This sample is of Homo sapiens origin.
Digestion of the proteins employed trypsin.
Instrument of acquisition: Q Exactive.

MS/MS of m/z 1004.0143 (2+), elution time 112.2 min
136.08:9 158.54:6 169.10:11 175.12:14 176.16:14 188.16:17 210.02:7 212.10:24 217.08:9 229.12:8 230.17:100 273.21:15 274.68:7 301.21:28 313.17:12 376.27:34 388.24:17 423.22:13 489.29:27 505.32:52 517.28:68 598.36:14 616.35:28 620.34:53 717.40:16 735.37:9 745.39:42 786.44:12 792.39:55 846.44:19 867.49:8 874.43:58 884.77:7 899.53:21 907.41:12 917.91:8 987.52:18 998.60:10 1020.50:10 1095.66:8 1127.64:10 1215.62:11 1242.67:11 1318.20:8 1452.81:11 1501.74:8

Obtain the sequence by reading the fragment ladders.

The precursor is at m/z 1004.0143, its charge is 2+, and its neutral mass is 2006.014 Da.

y series, read from the C-terminus, beginning at water plus a proton (19.018):
y1 376.27: +357.25 = K(+229.16)
y2 505.32: +129.05 = E
y3 620.34: +115.02 = D
y4 735.37: +115.03 = possibly D
y5 792.39: +57.02 = G
y6 907.41: +115.02 = D
y7 1020.50: +113.09 = L/I
Intact peptide (MH+) less the final y ion: 986.52 = residues left unassigned

b ladder as read from the N-terminus, with a proton (1.007) as the base:
b1 301.21: +300.20 = A with the terminal +229.16
b2 388.24: +87.03 = S
b3 517.28: +129.04 = E
b4 616.35: +99.07 = V
b5 745.39: +129.04 = E
b6 874.43: +129.04 = E
b7 987.52: +113.09 = L/I
b9 1215.62: +228.10 = maybe D + L/I, or E + V, or M + P, or N + N; order not shown

Partial sequence: [+229.1629]-ASEVEELLDG[115.03]DEK[+229.1629]. Mass does not tell L from I, so L stands for either.

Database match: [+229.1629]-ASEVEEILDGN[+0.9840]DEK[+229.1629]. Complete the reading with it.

Gap 115.03 -> N[+0.9840] (115.027)
The peptide's calculated mass is 2006.010 Da.

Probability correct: 0.99
Labelled peaks: 230.17 is tag ion | 517.28 is b(3) | 874.43 is b(6) | 792.39 is y(5) | 620.34 is y(3) | 505.32 is y(2) | 745.39 is b(5) | 376.27 is y(1) | 301.21 is b(1) | 616.35 is b(4) | 489.29 is a(3) | 846.44 is a(6) | 987.52 is b(7) | 388.24 is b(2) | 717.40 is a(5) | 273.21 is a(1) | 907.41 is y(6) | 1215.62 is b(9) | 1020.50 is y(7) | 735.37 is y(4) | 217.08 is int SE | 229.12 is int EV